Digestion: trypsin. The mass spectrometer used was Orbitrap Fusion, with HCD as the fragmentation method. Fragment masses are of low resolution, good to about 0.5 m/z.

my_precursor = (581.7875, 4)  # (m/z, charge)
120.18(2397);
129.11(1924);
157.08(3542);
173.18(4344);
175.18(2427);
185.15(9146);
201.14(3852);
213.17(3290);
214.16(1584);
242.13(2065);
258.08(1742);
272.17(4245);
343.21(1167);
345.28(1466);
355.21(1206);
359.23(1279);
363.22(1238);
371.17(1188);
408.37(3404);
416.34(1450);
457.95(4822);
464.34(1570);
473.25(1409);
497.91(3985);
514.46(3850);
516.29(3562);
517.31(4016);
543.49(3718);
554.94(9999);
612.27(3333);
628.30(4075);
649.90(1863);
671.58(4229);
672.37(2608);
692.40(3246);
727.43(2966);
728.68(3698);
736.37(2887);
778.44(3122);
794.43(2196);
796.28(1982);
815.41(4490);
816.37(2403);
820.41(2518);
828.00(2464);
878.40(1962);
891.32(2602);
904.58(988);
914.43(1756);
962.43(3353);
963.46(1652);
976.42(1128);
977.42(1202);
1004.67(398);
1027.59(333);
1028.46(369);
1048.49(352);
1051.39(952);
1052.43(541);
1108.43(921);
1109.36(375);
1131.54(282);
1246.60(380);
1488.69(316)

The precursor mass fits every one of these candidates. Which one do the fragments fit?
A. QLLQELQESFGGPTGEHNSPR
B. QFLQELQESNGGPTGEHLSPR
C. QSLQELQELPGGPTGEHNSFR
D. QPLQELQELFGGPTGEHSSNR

A

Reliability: secure, 99%
Assigned peaks:
175.18  y1 +R
272.17  y2 +P
359.23  y3 +S
473.25  y4 +N
796.28  y7 +GEH
497.91  y9(2+) +PT
1051.39  y10 +G
1108.43  y11 +G
554.94  y11(2+)
628.30  y12(2+) +F
671.58  y13(2+) +S
736.37  y14(2+) +E
242.13  b2 +QL
355.21  b3 +L
612.27  b5 +QE
363.22  b6(2+) +L
157.08  y1-H2O
977.42  y9-NH3
976.42  y9-H2O or y18-H2O(2+)
120.18  Imm-F
1052.43  y10 M+1
1109.36  y11 M+1